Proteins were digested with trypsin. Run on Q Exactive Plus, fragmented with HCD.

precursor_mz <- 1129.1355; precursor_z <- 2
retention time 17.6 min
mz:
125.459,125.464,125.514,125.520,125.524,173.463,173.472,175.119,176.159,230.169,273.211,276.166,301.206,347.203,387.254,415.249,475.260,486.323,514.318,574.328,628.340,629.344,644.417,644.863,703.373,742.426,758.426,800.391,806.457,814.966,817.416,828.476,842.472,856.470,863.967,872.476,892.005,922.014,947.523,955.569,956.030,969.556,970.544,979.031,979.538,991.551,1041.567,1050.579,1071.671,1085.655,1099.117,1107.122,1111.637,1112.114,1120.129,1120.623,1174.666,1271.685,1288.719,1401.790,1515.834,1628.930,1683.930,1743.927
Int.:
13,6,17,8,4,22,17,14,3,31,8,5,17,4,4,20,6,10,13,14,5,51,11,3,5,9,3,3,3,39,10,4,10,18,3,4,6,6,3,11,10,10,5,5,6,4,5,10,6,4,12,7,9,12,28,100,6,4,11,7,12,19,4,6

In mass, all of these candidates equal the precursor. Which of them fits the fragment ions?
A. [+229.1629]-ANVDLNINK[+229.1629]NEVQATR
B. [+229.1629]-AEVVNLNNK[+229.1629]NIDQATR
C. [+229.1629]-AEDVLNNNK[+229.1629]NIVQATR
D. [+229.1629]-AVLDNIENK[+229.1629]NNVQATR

Choice A ([+229.1629]-ANVDLNINK[+229.1629]NEVQATR).

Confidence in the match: 99%
Marked peaks: y_1 at 175.12, tag ion at 230.17, a_1 at 273.21, y_2 at 276.17, b_1 at 301.21, y_3 at 347.20, a_2 at 387.25, b_2 at 415.25, y_4 at 475.26, a_3 at 486.32, b_3 at 514.32, y_5 at 574.33, b_4 at 629.34, y_9^2 at 644.86, y_6 at 703.37, b_5 at 742.43, y_11^2 at 758.43, y_7-NH3 at 800.39, y_12-NH3^2 at 806.46, y_12^2 at 814.97, y_7 at 817.42, a_6 at 828.48, b_11^2 at 842.47, b_6 at 856.47, y_13-NH3^2 at 863.97, y_13^2 at 872.48, b_12^2 at 892.01, y_14^2 at 922.01, b_13-NH3^2 at 947.52, b_13^2 at 956.03, b_7 at 969.56, y_15^2 at 979.03, y_15^2 M+1 at 979.54, b_14^2 at 991.55, precursor-H2O^2 at 1120.13, precursor-NH3^2 at 1120.62, y_8 at 1174.67, y_9-NH3 at 1271.69, y_9 at 1288.72, y_10 at 1401.79, y_11 at 1515.83, y_12 at 1628.93, b_11 at 1683.93, y_13 at 1743.93